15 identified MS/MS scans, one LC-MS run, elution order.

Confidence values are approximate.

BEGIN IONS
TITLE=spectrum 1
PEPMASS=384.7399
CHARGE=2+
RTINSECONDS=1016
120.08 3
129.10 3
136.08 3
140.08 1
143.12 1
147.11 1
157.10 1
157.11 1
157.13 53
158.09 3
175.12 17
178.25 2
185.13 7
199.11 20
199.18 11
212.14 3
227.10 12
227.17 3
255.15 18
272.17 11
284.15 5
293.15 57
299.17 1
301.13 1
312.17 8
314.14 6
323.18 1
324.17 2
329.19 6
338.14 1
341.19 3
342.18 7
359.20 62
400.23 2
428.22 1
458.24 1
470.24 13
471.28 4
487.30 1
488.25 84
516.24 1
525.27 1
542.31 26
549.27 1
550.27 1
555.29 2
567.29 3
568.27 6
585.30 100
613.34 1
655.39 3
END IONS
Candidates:
1. IIAAAPGR [85%]
Modifications: none
Calculated monoisotopic mass: 767.4654 Da
Intensity explained: 14%
Assigned peaks: y6 = 542.31 | y1 = 175.12 | a2 = 199.18 | y3-NH3 = 312.17 | y3 = 329.19 | y1-NH3 = 158.09 | b2 = 227.17 | y7 = 655.39 | y4 = 400.23 | y1-H2O = 157.11

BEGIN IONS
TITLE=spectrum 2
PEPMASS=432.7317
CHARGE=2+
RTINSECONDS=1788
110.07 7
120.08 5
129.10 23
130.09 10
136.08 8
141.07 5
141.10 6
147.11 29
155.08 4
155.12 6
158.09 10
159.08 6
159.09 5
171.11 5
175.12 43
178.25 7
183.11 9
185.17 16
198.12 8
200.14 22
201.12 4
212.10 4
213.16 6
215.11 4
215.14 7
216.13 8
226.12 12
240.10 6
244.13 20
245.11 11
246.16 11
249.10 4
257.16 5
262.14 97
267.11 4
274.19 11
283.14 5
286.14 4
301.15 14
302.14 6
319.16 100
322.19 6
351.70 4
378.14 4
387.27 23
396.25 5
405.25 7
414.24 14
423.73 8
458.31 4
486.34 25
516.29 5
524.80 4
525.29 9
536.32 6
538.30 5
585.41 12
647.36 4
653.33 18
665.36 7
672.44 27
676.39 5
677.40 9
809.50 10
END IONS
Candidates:
1. QAETIFR [90%]
Modifications: none
Calculated monoisotopic mass: 863.4501 Da
Intensity explained: 13%
Assigned peaks: y1 = 175.12 | a3 = 301.15 | y1-NH3 = 158.09 | precursor-H2O²⁺ = 423.73 | y5 = 665.36 | y2 = 322.19 | y4 = 536.32 | imm. F = 120.08 | y5-H2O = 647.36

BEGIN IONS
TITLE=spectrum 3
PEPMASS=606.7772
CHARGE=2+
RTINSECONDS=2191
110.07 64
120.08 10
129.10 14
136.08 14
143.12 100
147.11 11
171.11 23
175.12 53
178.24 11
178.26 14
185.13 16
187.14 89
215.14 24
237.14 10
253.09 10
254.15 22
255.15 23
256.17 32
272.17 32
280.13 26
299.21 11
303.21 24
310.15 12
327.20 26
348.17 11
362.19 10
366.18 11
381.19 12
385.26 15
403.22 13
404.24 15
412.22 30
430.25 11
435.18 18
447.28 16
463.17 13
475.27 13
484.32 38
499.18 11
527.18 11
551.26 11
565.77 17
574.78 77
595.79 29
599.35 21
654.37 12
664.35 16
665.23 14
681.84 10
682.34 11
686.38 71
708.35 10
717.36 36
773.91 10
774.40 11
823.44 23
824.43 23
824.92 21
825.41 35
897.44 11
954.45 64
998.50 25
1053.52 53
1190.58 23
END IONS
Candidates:
1. [Gln->pyro-Glu]-QMM[Oxidation]HSDVLPR [85%]
2. [Gln->pyro-Glu]-QM[Oxidation]MHSDVLPR [15%]
The peaks do not settle the modification site.
Modifications: cyclisation to pyroglutamate on the N-terminus and oxidation on M3
Calculated monoisotopic mass: 1211.5427 Da
Intensity explained: 33%
Assigned peaks (top candidate): precursor-CH4SO²⁺ = 574.78 | y6 = 686.38 | imm. H = 110.07 | y1 = 175.12 | y4 = 484.32 | y2 = 272.17 | y7²⁺ = 412.22 | y2-NH3 = 255.15 | y7 = 823.44 | y5 = 599.35 | y3 = 385.26 | b6-CH4SO = 665.23 | b4-CH4SO = 463.17 | y7-H2O²⁺ = 403.22 | y9²⁺ = 551.26 | b4 = 527.18 | a4 = 499.18
Looks chimeric with: GITIATAHVEYETEKR, charge 3, m/z 606.65; its peaks: b2 = 171.11 | y2 = 303.21 | y6 = 825.41 | y7 = 954.45 | y8 = 1053.52 | y9 = 1190.58

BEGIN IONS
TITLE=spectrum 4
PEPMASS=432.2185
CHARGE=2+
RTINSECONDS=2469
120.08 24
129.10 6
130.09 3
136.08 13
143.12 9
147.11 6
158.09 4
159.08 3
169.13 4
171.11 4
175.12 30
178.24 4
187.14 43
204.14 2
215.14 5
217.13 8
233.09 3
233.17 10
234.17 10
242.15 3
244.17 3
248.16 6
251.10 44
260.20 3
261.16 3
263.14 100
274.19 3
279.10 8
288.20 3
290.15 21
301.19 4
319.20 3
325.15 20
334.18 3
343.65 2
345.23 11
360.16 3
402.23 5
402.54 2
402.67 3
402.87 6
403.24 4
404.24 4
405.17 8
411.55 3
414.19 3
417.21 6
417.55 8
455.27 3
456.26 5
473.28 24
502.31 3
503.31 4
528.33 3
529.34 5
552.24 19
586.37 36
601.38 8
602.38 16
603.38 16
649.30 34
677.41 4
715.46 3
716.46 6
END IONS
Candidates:
1. TLPFDDR [98%]
Modifications: none
Calculated monoisotopic mass: 862.4185 Da
Intensity explained: 31%
Assigned peaks: a2 = 187.14 | y5 = 649.30 | y1 = 175.12 | imm. F = 120.08 | y2 = 290.15 | y5²⁺ = 325.15 | y4 = 552.24 | y3 = 405.17 | b2 = 215.14 | y1-NH3 = 158.09 | int. PFD = 360.16

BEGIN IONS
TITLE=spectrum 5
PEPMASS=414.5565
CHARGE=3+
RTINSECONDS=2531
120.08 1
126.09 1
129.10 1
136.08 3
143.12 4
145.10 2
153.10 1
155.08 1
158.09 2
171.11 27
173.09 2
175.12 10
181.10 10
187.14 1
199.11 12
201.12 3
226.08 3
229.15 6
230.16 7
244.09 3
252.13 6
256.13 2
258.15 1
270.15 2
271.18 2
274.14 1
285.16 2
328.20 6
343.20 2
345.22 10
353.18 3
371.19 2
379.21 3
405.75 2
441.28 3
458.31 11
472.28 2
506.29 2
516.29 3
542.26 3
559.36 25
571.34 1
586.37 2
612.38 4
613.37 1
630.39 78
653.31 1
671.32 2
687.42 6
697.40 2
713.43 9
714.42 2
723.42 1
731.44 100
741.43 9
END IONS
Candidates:
1. KETLVEYGFR [90%]
Modifications: none
Calculated monoisotopic mass: 1240.6452 Da
Intensity explained: 6%
Assigned peaks: y1 = 175.12 | y3 = 379.21 | imm. Y = 136.08 | y1-NH3 = 158.09 | y5 = 671.32 | b4 = 472.28 | y5-H2O = 653.31 | imm. F = 120.08 | b2 = 258.15 | b5 = 571.34

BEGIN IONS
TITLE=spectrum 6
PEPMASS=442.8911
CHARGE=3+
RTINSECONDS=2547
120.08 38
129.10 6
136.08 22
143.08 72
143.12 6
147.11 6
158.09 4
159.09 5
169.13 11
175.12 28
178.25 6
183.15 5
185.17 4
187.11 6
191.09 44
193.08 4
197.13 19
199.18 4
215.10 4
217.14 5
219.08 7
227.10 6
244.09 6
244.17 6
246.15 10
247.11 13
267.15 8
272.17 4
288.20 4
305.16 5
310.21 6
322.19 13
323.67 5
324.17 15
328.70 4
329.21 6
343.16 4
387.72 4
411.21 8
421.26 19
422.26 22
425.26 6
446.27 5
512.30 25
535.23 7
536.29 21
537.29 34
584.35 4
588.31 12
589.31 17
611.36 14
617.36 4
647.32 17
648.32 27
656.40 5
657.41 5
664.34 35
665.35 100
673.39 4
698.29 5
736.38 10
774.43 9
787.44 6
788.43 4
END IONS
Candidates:
1. QYGGFYVSHIR [99%]
Modifications: none
Calculated monoisotopic mass: 1325.6517 Da
Intensity explained: 19%
Assigned peaks: imm. F = 120.08 | y1 = 175.12 | y4 = 512.30 | imm. Y = 136.08 | y5 = 611.36 | y6 = 774.43 | b5-H2O = 535.23 | b6-H2O = 698.29 | y2 = 288.20 | y6²⁺ = 387.72 | y1-NH3 = 158.09

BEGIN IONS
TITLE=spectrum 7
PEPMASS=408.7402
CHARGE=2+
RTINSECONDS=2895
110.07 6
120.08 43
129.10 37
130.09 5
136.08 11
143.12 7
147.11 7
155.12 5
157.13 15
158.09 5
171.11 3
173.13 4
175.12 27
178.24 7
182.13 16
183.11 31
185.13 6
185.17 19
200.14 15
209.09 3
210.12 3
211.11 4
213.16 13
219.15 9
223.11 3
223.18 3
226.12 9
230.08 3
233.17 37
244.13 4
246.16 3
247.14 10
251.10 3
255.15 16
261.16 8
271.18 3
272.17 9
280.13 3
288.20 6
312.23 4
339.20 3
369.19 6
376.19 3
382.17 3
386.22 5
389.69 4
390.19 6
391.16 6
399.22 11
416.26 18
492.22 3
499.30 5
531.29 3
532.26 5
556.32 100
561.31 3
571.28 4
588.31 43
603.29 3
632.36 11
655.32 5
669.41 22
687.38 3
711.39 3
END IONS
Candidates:
1. FLGINPR [99%]
Modifications: none
Calculated monoisotopic mass: 815.4654 Da
Intensity explained: 42%
Assigned peaks: y5 = 556.32 | imm. F = 120.08 | a2 = 233.17 | y1 = 175.12 | y6 = 669.41 | y2-NH3 = 255.15 | y2 = 272.17 | b2 = 261.16 | int. LG-CO = 143.12 | y3-NH3 = 369.19 | y1-NH3 = 158.09 | y3 = 386.22 | y4 = 499.30 | int. LG = 171.11

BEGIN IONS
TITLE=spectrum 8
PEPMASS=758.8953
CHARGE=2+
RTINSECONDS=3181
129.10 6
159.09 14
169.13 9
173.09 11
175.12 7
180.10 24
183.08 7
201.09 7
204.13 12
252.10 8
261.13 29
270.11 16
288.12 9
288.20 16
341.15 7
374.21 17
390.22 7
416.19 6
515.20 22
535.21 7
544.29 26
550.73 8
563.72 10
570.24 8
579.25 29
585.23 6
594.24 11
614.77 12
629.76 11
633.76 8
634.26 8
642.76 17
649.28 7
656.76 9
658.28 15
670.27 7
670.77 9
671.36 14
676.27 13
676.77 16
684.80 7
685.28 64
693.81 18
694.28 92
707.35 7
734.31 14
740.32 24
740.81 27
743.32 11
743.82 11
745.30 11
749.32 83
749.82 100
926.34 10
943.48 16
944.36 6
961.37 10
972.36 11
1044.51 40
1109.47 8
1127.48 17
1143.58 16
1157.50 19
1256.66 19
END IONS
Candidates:
1. LM[Oxidation]LVTGNTPGNDLR [90%]
Modifications: oxidation on M2
Calculated monoisotopic mass: 1515.7715 Da
Intensity explained: 13%
Assigned peaks: y10 = 1044.51 | b2 = 261.13 | y12 = 1256.66 | b3 = 374.21 | y11 = 1143.58 | y2 = 288.20 | y1 = 175.12

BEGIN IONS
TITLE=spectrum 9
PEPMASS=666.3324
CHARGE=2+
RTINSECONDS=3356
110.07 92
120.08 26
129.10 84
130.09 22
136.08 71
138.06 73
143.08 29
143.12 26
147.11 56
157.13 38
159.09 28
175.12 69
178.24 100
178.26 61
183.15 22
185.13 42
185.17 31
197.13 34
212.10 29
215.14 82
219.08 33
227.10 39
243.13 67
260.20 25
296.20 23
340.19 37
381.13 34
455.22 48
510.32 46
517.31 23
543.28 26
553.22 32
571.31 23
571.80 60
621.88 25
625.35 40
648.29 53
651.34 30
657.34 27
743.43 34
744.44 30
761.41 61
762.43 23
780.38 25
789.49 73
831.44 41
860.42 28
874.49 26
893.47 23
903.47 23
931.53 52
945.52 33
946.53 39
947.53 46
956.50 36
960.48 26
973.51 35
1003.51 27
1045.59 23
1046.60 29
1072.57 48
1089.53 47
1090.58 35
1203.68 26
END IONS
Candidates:
1. LEEEWQELQK [90%]
Modifications: none
Calculated monoisotopic mass: 1330.6405 Da
Intensity explained: 17%
Assigned peaks: y1-H2O = 129.10 | a2 = 215.14 | b2 = 243.13 | y1 = 147.11 | y8 = 1089.53 | y6 = 831.44 | imm. W = 159.09 | y7 = 960.48 | y1-NH3 = 130.09

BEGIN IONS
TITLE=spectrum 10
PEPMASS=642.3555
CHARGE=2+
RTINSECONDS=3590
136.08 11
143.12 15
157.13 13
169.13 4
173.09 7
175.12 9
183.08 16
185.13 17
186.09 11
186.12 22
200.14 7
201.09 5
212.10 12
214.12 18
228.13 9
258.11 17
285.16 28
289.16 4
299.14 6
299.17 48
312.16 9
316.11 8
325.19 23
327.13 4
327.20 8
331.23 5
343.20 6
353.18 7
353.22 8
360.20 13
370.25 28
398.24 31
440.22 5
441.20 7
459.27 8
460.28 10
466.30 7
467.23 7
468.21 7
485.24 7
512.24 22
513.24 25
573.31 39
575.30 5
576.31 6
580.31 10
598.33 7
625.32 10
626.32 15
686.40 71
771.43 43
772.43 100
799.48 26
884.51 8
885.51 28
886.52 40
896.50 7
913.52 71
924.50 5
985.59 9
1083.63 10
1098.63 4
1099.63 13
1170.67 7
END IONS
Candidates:
1. EAGINIINVANR [99%]
Modifications: none
Calculated monoisotopic mass: 1282.6993 Da
Intensity explained: 36%
Source protein: Putative signal transduction protein with CBS domains (Moth_1136, Q2RJD9)
Protein's organism: Moorella thermoacetica
Assigned peaks: y6 = 686.40 | y8 = 913.52 | y5 = 573.31 | int. GIN = 285.16 | y7 = 799.48 | b3 = 258.11 | b2-H2O = 183.08 | y3 = 360.20 | y10 = 1083.63 | b6-H2O = 580.31 | y1 = 175.12 | int. INV = 327.20 | y4 = 459.27 | b5-NH3 = 468.21 | y8-NH3 = 896.50 | a2 = 173.09 | b6 = 598.33 | b4-H2O = 353.18 | b5-H2O = 467.23 | b5 = 485.24 | b2 = 201.09 | y2 = 289.16
Looks chimeric with: IANVIPVDEAIK, charge 2, m/z 641.37; its peaks: b2 = 185.13 | b3 = 299.17 | y3 = 331.23 | b4 = 398.24 | y4 = 460.28 | y5 = 575.30 | y7 = 771.43 | y8 = 884.51

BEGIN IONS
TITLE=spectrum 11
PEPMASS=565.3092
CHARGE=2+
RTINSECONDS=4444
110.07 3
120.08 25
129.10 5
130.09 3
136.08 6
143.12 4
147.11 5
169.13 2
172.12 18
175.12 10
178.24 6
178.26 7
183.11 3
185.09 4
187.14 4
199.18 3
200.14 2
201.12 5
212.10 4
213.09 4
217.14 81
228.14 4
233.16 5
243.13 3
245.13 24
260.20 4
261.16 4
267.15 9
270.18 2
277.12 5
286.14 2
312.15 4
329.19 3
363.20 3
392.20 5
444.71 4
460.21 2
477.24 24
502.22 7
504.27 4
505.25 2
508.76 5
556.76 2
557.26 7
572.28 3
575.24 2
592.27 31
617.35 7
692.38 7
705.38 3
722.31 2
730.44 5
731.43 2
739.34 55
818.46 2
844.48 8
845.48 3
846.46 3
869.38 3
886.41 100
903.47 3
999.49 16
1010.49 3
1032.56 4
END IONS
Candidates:
1. GDINLIDEIK [90%]
Modifications: none
Calculated monoisotopic mass: 1128.6027 Da
Intensity explained: 7%
Assigned peaks: y7 = 844.48 | y5 = 617.35 | y1-H2O = 129.10 | y1 = 147.11 | y6 = 730.44 | y4 = 504.27 | y2 = 260.20 | y1-NH3 = 130.09 | b3 = 286.14

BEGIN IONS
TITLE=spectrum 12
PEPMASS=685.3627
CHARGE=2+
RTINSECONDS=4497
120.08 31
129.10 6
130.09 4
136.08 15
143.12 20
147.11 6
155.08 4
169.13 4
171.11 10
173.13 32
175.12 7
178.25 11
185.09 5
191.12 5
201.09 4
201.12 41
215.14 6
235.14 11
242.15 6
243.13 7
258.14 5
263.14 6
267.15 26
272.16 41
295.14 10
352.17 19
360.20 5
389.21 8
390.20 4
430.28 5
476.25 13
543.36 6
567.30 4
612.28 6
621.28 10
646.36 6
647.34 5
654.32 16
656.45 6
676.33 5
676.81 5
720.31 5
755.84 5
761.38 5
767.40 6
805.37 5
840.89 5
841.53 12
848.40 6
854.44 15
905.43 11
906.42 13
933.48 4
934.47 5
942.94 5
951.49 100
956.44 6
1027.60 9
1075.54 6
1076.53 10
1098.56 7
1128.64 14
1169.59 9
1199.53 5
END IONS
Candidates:
1. SLAFPSISTGAYR [99%]
Modifications: none
Calculated monoisotopic mass: 1368.7038 Da
Intensity explained: 49%
Assigned peaks: y9 = 951.49 | b3 = 272.16 | b2 = 201.12 | a2 = 173.13 | imm. F = 120.08 | y6 = 654.32 | imm. Y = 136.08 | y8 = 854.44 | y9²⁺ = 476.25 | y11 = 1169.59 | y10 = 1098.56 | y1 = 175.12 | y7 = 767.40 | y9-NH3 = 934.47 | int. PS = 185.09 | y9-H2O = 933.48
Looks chimeric with: FFGLGSDGTVGANK, charge 2, m/z 685.34; its peaks: y1 = 147.11 | b2 = 295.14 | b3 = 352.17 | y4 = 389.21 | y7 = 646.36 | y8 = 761.38 | y10 = 905.43 | y12 = 1075.54

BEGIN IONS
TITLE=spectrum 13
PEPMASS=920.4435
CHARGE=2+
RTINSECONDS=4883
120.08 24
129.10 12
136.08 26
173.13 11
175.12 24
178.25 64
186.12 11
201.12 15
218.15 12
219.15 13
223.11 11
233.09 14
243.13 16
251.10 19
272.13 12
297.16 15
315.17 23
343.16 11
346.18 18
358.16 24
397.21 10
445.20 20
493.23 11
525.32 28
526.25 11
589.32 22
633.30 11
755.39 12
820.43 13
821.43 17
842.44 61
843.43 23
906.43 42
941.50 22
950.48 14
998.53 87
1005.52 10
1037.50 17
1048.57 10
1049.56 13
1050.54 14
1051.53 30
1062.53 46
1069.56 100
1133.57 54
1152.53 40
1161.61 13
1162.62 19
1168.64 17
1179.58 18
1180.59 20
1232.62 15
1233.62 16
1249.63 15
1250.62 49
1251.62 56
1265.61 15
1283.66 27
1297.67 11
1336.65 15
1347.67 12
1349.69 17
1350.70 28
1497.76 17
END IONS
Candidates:
1. YSLEDVAGVSTEGPLM[Oxidation]R [99%]
Modifications: oxidation on M16
Calculated monoisotopic mass: 1838.8720 Da
Intensity explained: 50%
Source protein: Phosphoribosylformylglycinamidine synthase subunit PurS (purS, Q2RGU3)
Protein's organism: Moorella thermoacetica
Assigned peaks: y11-CH4SO = 1069.56 | y10-CH4SO = 998.53 | y8-CH4SO = 842.44 | y11 = 1133.57 | y10 = 1062.53 | y8 = 906.43 | y5-CH4SO = 525.32 | y13-CH4SO = 1283.66 | imm. Y = 136.08 | y1 = 175.12 | int. LED = 358.16 | int. AGVS = 315.17 | y5 = 589.32 | int. SLED = 445.20 | b2 = 251.10 | b3-H2O = 346.18 | y12-CH4SO = 1168.64 | y12 isotope = 1233.62 | y12 = 1232.62 | b2-H2O = 233.09 | y13 = 1347.67 | int. DVAG = 343.16 | b4 = 493.23 | a2 = 223.11 | int. EGPL = 397.21 | y9 = 1005.52

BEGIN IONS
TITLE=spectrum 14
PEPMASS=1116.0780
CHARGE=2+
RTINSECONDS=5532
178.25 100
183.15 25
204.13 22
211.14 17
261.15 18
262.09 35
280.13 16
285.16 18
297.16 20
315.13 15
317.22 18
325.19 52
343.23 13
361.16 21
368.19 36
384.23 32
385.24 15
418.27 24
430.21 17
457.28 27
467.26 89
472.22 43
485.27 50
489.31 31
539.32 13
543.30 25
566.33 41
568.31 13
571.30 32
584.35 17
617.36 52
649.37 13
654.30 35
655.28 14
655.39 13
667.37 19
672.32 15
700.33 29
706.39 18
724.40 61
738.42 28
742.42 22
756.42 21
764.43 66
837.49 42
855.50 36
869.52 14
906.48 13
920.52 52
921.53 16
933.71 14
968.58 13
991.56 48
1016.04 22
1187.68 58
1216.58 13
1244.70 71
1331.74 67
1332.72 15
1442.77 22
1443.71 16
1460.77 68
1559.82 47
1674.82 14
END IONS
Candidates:
1. EAPINM[Oxidation]VESGPVAGVFGAATLGK [99%]
Modifications: oxidation on M6
Calculated monoisotopic mass: 2230.1304 Da
Intensity explained: 45%
Assigned peaks: y14 = 1244.70 | y16 = 1460.77 | y15 = 1331.74 | y8 = 764.43 | y13 = 1187.68 | int. PIN = 325.19 | y7 = 617.36 | y10 = 920.52 | y11 = 991.56 | y17 = 1559.82 | int. PINM[Oxidation] = 472.22 | b6-H2O = 654.30 | y5 = 489.31 | int. PINM[Oxidation]VE = 700.33 | y4 = 418.27 | y16-H2O = 1442.77 | y2 = 204.13 | y21²⁺ = 1016.04 | int. NM[Oxidation]V = 361.16 | y3 = 317.22 | b3-H2O = 280.13 | b6-NH3 = 655.28

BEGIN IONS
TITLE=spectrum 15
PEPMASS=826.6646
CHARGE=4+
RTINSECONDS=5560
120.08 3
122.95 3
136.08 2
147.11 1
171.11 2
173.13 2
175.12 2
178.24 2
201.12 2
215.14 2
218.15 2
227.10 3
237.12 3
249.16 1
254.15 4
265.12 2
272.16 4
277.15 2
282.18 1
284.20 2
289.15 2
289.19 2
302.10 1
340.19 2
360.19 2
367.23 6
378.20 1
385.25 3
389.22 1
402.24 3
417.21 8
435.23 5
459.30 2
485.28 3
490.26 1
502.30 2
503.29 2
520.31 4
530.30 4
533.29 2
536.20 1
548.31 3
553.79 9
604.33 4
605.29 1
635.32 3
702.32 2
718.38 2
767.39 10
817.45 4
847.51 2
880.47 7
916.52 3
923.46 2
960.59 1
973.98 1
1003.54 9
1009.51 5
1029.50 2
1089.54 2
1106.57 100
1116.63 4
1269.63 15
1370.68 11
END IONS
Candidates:
1. LSVSYVDHNTLQTGFENADDHLFLQGIAAK [90%]
Modifications: none
Calculated monoisotopic mass: 3302.6208 Da
Intensity explained: 11%
Assigned peaks: y3-NH3 = 272.16 | y4-NH3 = 385.25 | imm. F = 120.08 | b2 = 201.12 | y3 = 289.19 | b28³⁺ = 1029.50 | imm. Y = 136.08 | y8 = 847.51 | a2 = 173.13 | y5 = 459.30 | y2 = 218.15 | y17²⁺ = 923.46 | y18²⁺ = 973.98 | b3-H2O = 282.18 | y9 = 960.59 | y1 = 147.11
Looks chimeric with: LGITYPEIYAMQVR, charge 2, m/z 827.44; its peaks: b2 = 171.11 | y1 = 175.12 | b3 = 284.20 | y4 = 533.29 | b5 = 548.31 | y5 = 604.33 | y6 = 767.39 | y7 = 880.47 | y8 = 1009.51 | y9 = 1106.57 | y10 = 1269.63 | y11 = 1370.68

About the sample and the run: Organism: Moorella thermoacetica ATCC 39073. Recorded for this sample: strain: ATCC 39073. The digest was prepared with trypsin. Run on Orbitrap Fusion Lumos, fragmented with HCD.